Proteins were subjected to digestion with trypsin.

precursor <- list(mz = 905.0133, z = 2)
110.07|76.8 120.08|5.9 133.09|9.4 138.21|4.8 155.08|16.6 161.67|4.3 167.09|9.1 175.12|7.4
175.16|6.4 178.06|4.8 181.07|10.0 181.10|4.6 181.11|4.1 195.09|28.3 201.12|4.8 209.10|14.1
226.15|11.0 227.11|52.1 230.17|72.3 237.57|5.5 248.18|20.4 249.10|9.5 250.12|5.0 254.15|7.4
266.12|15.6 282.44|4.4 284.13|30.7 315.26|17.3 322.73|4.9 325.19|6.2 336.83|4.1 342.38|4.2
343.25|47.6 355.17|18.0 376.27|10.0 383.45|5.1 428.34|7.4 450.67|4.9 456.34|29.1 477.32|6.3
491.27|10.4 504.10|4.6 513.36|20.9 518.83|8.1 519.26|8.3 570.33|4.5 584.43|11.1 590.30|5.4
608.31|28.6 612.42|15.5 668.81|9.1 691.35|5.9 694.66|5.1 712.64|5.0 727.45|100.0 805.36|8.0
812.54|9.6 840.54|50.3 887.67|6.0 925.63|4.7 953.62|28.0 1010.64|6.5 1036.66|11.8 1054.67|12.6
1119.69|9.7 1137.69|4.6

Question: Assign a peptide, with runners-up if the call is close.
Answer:
#1 [TMT6plex]-LIGVDILTM[Oxidation]PGVAGHA (99%)

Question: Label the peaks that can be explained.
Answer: 227.11 y2, 284.13 y3, 355.17 y4, 608.31 y7, 343.25 b1, 456.34 b2, 513.36 b3, 612.42 b4, 727.45 b5, 840.54 b6, 953.62 b7, 1054.67 b8, 209.10 y2-H2O, 266.12 y3-H2O, 691.35 y8-CH4SO, 590.30 y12-H2O++, 1036.66 b8-H2O, 315.26 a1, 428.34 a2, 584.43 a4, 812.54 a6, 925.63 a7, 155.08 internal PG, 167.09 internal GH-CO, 195.09 internal GH, 254.15 internal PGV, 325.19 internal PGVA, 519.26 internal PGVAGH, 110.07 H immonium, 230.17 intact tag